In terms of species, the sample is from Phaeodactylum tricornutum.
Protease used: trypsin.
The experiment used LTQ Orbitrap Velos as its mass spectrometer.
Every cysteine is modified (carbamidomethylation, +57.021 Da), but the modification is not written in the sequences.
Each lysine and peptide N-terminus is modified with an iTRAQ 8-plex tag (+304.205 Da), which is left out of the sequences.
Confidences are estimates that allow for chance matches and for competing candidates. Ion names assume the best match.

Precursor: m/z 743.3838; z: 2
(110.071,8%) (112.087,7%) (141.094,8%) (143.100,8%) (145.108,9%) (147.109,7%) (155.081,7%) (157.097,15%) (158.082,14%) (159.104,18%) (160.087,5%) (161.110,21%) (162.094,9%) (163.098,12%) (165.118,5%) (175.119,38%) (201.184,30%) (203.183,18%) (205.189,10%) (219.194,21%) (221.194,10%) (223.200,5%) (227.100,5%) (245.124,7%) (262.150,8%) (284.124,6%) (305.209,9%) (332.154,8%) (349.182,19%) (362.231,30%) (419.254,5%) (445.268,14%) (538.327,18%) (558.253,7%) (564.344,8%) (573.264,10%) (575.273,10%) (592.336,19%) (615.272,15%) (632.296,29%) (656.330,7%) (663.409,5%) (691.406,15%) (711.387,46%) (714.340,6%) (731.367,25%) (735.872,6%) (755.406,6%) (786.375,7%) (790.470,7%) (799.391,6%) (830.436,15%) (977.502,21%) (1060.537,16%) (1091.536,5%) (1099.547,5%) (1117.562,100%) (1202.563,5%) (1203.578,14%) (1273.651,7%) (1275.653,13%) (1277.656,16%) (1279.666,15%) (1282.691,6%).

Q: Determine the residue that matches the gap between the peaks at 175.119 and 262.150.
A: Gap 87.031: serine (S), residue mass 87.032.

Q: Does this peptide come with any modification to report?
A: Yes, it carries oxidation on M2.

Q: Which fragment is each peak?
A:
175.119	y1
262.150	y2
349.182	y3
575.273	y5
632.296	y6
731.367	y7
830.436	y8
977.502	y9
362.231	b1
656.330	b3
755.406	b4
245.124	y2-NH3
332.154	y3-NH3
558.253	y5-NH3
615.272	y6-NH3
714.340	y7-NH3
1060.537	y10-CH4SO
445.268	b2-CH4SO
592.336	b3-CH4SO
691.406	b4-CH4SO
790.470	b5-CH4SO
711.387	p-CH4SO(2+)
284.124	int(GPE)
112.087	immonium R-NH3
305.209	tag ion

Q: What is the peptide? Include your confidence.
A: GM[Oxidation]FVVGPESSR
Chance of being right: 99%

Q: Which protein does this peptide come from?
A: 5-oxoprolinase (PTTT1_LOCUS31126, A0A8J9SC64), residues 377 to 387.